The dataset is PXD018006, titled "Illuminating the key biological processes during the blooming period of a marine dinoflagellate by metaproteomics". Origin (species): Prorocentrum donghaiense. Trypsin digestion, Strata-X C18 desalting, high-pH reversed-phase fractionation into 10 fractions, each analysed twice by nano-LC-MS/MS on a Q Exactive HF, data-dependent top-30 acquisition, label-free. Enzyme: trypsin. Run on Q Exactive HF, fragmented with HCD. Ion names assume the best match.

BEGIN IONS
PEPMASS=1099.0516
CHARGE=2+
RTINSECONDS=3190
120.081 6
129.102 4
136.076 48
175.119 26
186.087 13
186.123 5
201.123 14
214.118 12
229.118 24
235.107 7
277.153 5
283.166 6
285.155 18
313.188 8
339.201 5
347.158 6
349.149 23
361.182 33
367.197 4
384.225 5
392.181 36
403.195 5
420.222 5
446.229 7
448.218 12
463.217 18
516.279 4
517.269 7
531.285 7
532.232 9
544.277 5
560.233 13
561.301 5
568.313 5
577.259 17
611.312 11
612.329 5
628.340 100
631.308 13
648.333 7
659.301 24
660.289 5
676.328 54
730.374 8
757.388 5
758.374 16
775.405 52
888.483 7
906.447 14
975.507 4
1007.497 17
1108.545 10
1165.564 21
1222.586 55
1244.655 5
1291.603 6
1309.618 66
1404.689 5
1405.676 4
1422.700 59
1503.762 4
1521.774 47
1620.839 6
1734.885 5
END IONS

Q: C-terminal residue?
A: R (arginine).

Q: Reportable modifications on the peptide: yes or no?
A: No reportable modification.

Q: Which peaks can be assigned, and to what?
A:
175.119 y1+ +R
361.182 y3+ +GE
531.285 y5+ +GI
628.340 y6+ +P
906.447 y8+ +MF
1007.497 y9+ +T
1108.545 y10+ +T
1165.564 y11+ +G
1222.586 y12+ +G
1309.618 y13+ +S
1521.774 y15+ +VL
1620.839 y16+ +V
1734.885 y17+ +N
229.118 b2+ +DL
392.181 b3+ +Y
463.217 b4+ +A
577.259 b5+ +N
676.328 b6+ +V
888.483 b8+ +VL
975.507 b9+ +S
1422.700 b14+
611.312 y6-NH3+
1291.603 y13-H2O+
1503.762 y15-H2O+
560.233 b5-NH3+
659.301 b6-NH3+
757.388 b7-H2O+
758.374 b7-NH3+
1404.689 b14-H2O+
1405.676 b14-NH3+
201.123 a2+
648.333 a6+
186.087 internal AN
186.123 internal NV-CO
214.118 internal NV
235.107 internal YA
277.153 internal LY
285.155 internal ANV
313.188 internal NVV
349.149 internal YAN
384.225 internal ANVV
448.218 internal YANV
120.081 F immonium
136.076 Y immonium

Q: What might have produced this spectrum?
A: DLYANVVLSGGTTMFPGIGER, probability 99%

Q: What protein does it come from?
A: Actin (PCOR1329_LOCUS33232, A0ABN9SWE4, Prorocentrum cordatum), residues 502 to 522 (shared; other genes: 8).

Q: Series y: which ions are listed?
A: y1, y3, y5, y6, y8, y9, y10, y11, y12, y13, y15, y16 and y17.